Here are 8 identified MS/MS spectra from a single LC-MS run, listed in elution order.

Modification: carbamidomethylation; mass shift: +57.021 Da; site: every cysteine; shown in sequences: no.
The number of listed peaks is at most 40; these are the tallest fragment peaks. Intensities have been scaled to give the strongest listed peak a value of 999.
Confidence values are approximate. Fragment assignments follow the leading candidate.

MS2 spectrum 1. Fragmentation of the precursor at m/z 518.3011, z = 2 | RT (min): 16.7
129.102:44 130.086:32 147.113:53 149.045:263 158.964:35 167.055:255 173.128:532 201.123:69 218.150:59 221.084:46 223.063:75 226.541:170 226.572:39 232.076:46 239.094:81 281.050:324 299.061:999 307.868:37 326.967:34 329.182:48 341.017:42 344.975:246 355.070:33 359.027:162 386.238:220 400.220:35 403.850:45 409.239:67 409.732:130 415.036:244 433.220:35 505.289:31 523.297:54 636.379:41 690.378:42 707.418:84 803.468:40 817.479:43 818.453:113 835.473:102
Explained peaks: 173.13 is a(2); 386.24 is y(4); 409.73 is b(8)(2+); 818.45 is b(8); 835.47 is y(8); 707.42 is y(7); 201.12 is b(2); 218.15 is y(2); 523.30 is y(5); 147.11 is y(1); 329.18 is b(3); 129.10 is y(1)-H2O; 636.38 is y(6); 400.22 is b(4); 130.09 is y(1)-NH3
Putative peptide: SIQALHPAAK
Posterior probability: 0.99
Order taken from the database: S1-I2, P7-A8

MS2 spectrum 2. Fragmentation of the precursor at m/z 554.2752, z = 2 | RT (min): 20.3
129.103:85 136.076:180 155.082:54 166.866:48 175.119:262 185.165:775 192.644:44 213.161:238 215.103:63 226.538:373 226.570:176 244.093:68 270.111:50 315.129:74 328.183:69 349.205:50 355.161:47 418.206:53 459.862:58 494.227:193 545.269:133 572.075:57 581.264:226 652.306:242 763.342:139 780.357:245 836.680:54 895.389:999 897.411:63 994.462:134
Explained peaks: 895.39 is y(7); 185.17 is a(2); 175.12 is y(1); 780.36 is y(6); 652.31 is y(5); 213.16 is b(2); 581.26 is y(4); 136.08 is immonium Y; 763.34 is y(6)-NH3; 994.46 is y(8); 545.27 is prec-H2O(2+); 315.13 is internal DQA; 328.18 is b(3); 244.09 is internal DQ; 215.10 is internal VD; 418.21 is y(3)
Putative peptide: LVDQAYQDR
Posterior probability: 0.99
Order taken from the database: Q7-D8

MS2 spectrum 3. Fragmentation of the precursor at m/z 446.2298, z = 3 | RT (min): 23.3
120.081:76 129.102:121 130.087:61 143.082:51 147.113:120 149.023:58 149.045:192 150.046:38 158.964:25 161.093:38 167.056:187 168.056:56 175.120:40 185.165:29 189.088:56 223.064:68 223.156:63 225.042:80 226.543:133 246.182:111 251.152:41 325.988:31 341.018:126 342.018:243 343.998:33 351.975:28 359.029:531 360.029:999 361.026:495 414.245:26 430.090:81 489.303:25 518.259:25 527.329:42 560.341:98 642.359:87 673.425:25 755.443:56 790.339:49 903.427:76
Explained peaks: 129.10 is y(1)-H2O; 147.11 is y(1); 246.18 is y(2); 130.09 is y(1)-NH3; 189.09 is b(2); 161.09 is a(2); 518.26 is y(8)(2+)
Putative peptide: STIEERYPDVK
Posterior probability: 0.90
Protein: NAD-binding protein (FOMPIDRAFT_95628, S8FH93); Order taken from the database: S1-T2, E4-D9
Likely interfering peptide: HLDLPAAR [z=2] - 175.12 is y(1); 251.15 is b(2); 414.25 is y(4); 527.33 is y(5); 642.36 is y(6); 755.44 is y(7)

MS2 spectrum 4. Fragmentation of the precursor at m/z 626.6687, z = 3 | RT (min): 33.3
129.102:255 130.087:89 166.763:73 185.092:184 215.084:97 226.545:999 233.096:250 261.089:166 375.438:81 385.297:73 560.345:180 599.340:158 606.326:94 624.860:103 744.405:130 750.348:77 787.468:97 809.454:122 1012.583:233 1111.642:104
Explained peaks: 129.10 is y(1)-H2O; 233.10 is a(2); 1012.58 is y(10); 560.35 is y(5); 261.09 is b(2); 744.41 is y(14)-NH3(2+); 809.45 is y(15)(2+); 1111.64 is y(11); 624.86 is y(12)(2+); 787.47 is y(7); 130.09 is y(1)-NH3
Putative peptide: EMIQQHVGPANLADKVK
Posterior probability: 0.90
Protein: cytochrome-b5 reductase (FOMPIDRAFT_161535, S8E7L5); Order taken from the database: E1-M2, I3-Q5, G8-A10, N11-L12, A13-K17

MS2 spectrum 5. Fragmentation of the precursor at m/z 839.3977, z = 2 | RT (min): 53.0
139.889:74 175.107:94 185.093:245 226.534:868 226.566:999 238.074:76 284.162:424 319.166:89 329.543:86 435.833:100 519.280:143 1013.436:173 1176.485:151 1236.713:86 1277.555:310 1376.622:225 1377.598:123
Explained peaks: 284.16 is b(3)-H2O; 1277.56 is y(11); 185.09 is b(2)-H2O; 1376.62 is y(12); 1013.44 is y(9); 1176.49 is y(10); 519.28 is y(5); 175.11 is a(2); 319.17 is y(3)
Putative peptide: TTVVTYDDTYSLGDK
Posterior probability: 0.90
Order taken from the database: T1-V3, D7-Y10, S11-L12, G13-K15

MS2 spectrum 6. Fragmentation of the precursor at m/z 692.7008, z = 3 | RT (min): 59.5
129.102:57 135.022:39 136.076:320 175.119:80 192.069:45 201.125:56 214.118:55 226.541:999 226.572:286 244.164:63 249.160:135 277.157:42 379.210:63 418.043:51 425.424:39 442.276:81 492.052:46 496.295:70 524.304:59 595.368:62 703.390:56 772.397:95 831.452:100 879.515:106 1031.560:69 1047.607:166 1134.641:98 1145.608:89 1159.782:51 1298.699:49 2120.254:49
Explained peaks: 136.08 is immonium Y; 1047.61 is y(10); 249.16 is a(2); 879.52 is y(8); 1134.64 is y(11); 175.12 is y(1); 496.30 is y(4); 595.37 is y(5); 524.30 is y(10)(2+); 277.16 is b(2)
Putative peptide: LYNTSTVYSPAGNLVAIHR
Posterior probability: 0.90
Protein: CN hydrolase domain-containing protein (FOMPIDRAFT_1119459, S8FU94); Order taken from the database: L1-Y2, N3-Y8, P10-A11, G12-L14, A16-H18

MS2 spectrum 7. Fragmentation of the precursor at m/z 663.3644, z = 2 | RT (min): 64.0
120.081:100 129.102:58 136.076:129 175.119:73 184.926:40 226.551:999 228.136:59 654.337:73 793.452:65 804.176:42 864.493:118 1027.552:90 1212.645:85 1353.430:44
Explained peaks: 136.08 is immonium Y; 864.49 is y(7); 1027.55 is y(8); 1212.65 is y(11); 175.12 is y(1); 793.45 is y(6); 228.14 is b(3)
Putative peptide: IGGAYAYQTLLR
Posterior probability: 0.99
Protein: Amidohydrolase 3 domain-containing protein (FOMPIDRAFT_1017379, S8FB53); Order taken from the database: Y7-L11

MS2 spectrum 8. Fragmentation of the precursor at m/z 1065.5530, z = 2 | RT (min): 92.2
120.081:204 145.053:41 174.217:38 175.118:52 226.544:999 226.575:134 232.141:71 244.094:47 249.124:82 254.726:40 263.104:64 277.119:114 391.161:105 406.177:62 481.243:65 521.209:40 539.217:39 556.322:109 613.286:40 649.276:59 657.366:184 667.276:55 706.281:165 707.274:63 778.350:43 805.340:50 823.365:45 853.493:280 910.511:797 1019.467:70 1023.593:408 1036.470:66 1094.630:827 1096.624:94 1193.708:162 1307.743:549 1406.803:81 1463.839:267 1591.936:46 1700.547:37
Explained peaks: 1094.63 is y(12); 910.51 is y(10); 1307.74 is y(14); 1023.59 is y(11); 853.49 is y(9); 1463.84 is y(16); 120.08 is immonium F; 657.37 is y(7); 706.28 is b(6)-H2O; 1193.71 is y(13); 277.12 is b(2); 556.32 is y(6); 391.16 is internal FDQ; 249.12 is a(2); 1406.80 is y(15); 232.14 is y(2); 1036.47 is b(9); 263.10 is internal FD; 707.27 is b(6)-NH3; 406.18 is b(3)-H2O; 667.28 is b(5); 175.12 is y(1); 805.34 is b(7)-H2O; 244.09 is internal DQ; 823.37 is b(7); 521.21 is b(4)-H2O; 539.22 is b(4)
Putative peptide: EFFDQGVNVALGPVTGGPLGR
Posterior probability: 0.99
Protein: Probable beta-glucosidase G (FOMPIDRAFT_98148, S8DUK8); Order taken from the database: E1-F2, F3-D4, P13-V14, G16-L19

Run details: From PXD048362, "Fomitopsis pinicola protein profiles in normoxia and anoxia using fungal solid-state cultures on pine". Species of origin: Fomitopsis pinicola. Protein digestion was performed with trypsin. Mass spectrometer: Orbitrap Exploris 480.